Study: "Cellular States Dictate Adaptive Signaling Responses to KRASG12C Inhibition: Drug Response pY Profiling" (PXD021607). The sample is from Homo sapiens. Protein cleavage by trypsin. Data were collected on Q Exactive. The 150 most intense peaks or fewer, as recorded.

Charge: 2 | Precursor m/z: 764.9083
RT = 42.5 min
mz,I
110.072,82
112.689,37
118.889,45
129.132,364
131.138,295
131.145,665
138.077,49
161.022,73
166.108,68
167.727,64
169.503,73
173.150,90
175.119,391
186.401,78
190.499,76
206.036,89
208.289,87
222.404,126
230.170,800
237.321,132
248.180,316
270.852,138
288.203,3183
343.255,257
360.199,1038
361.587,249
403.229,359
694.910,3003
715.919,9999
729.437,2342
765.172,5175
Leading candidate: (tmt)-LVY(ph)DGIRDIR
Estimated probability: 99%
PTMs: a TMT 6/10/11-plex tag on the N-terminus and phosphorylation on Y3 | Error: +0.5 ppm | Intensity explained: 63% | Bonds covered: 5 of 9 | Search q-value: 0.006 | Taxon: Homo sapiens | Measured neutral mass: 1527.802 Da | Order not shown by the fragments: V2-D4, G5-R7
Annotation:
- tag reporter, 129.13
- tag reporter, 131.14
- tag reporter, 131.15
- y1+, 175.12
- tag ion, 230.17
- y2+, 288.20
- b1+, 343.26
- y3+, 403.23
- p-H3PO4++, 715.92
- y6+, 729.44